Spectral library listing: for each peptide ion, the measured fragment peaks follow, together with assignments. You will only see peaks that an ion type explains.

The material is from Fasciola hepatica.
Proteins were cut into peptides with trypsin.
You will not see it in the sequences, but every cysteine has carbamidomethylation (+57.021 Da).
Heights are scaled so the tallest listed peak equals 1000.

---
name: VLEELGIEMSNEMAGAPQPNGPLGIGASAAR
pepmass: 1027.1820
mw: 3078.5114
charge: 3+
mass_to_charge: [226.119, 372.175, 404.227, 471.245, 532.286, 582.312, 584.333, 641.351, 645.367, 694.862, 702.391, 754.433, 883.466, 912.528, 969.533, 1014.500, 1083.581, 1163.622, 1180.633, 1291.652, 1308.709, 1326.637, 1387.749, 1405.752, 1528.709, 1533.804, 1546.728, 1656.748, 1674.785]
RelativeIntensity: [202, 79, 156, 71, 245, 86, 99, 140, 71, 99, 262, 204, 114, 142, 156, 114, 76, 71, 1000, 71, 79, 71, 71, 718, 57, 85, 99, 132, 301]
assignment: ["internal PQ", "internal LEE", "y4+", "b4+", "y6+", "y13-NH3++", "b5+", "b6+", "y7+", "y15-NH3++", "y8+", "b7+", "b8+", "y10+", "y11+", "b9+", "y12+", "y13-NH3+", "y13+", "y14-NH3+", "y14+", "b12-H2O+", "y15-H2O+", "y15+", "b14-H2O+", "y17+", "b14+", "b16-H2O+", "b16+"]
Probability correct: 99%